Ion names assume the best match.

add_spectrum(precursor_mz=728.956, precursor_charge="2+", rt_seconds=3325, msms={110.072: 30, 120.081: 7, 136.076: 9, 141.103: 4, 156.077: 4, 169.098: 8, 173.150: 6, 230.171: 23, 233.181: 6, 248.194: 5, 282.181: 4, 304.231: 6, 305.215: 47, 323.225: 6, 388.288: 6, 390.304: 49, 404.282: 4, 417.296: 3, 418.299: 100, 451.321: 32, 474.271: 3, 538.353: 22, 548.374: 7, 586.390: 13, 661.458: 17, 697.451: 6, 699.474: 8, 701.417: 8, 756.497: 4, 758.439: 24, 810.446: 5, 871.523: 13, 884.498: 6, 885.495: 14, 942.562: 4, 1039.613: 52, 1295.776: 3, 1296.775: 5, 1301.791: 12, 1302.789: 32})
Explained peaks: y1 451.321, y2 538.353, y3 701.417, y4 758.439, y5 871.523, y6 942.562, y7 1039.613, b1 418.299, b3 586.390, b4 699.474, b5 756.497, a1 390.304, PA-CO internal 141.103, PA internal 169.098, PAL internal 282.181, immonium Y 136.076, tag ion 305.215
Suggested sequence: (+304.21)-LPALGYSK(+304.21)
Probability correct: 99%
Chemical formula: C56[13C]14H115N11[15N]4O17
Calculated monoisotopic mass: 1455.8946 Da
Share of listed intensity explained: 65%
Bonds covered: 7 of 7
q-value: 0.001
Measured neutral mass: 1455.897 Da
Peptide ends: one end was not made by the enzyme

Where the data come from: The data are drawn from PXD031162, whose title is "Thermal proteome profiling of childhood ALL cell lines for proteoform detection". The biological material was derived from Homo sapiens. Experimental condition: material: cells; health: childhood B cell precursor acute lymphoblastic leukemia; extract: soluble protein after heat treatment; fraction: 55. Digest: trypsin. Data were collected with HCD fragmentation on Q Exactive HF.